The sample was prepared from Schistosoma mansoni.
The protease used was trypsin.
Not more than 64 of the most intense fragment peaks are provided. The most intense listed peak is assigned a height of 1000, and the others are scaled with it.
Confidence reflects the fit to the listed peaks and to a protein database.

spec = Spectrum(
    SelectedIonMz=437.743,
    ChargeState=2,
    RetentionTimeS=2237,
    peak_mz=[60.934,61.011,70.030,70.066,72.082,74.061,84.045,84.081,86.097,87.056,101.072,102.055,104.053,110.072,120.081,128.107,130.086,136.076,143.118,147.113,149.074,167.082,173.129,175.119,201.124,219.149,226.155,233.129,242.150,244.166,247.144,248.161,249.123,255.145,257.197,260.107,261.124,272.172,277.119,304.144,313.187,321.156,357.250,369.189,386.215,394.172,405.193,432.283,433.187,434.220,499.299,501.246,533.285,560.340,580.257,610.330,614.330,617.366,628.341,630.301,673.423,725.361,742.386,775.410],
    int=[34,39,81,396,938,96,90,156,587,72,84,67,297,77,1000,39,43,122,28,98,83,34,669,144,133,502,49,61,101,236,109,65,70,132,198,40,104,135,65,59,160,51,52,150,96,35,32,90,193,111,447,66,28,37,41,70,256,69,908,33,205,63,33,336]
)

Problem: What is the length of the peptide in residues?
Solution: Length: 7 residues.

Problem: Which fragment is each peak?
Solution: imm. F 120.081; imm. V 72.082; y(5) 628.341; imm. L/I 86.097; a(2) 219.149; y(4) 499.299; imm. P 70.066; y(6) 775.410; y(3)-17 369.189; y(1) 175.119; y(2) 272.172; y(2)-17 255.145; b(2) 247.144; y(3) 386.215; imm. E-18 84.045; imm. N 87.056; y(5)-18 610.330; FE-28 internal 249.123; imm. E 102.055; FE internal 277.119

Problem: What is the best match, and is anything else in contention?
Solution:
  VFEINPR [99%]
Likely co-fragmented peptide: RM[Oxidation]EFNPYLPK, charge 3, m/z 437.56; its peaks: y(1) 147.113; y(2) 244.166; b(2) 304.144; y(3) 357.250; b(3) 433.187; b(4) 580.257; y(5) 617.366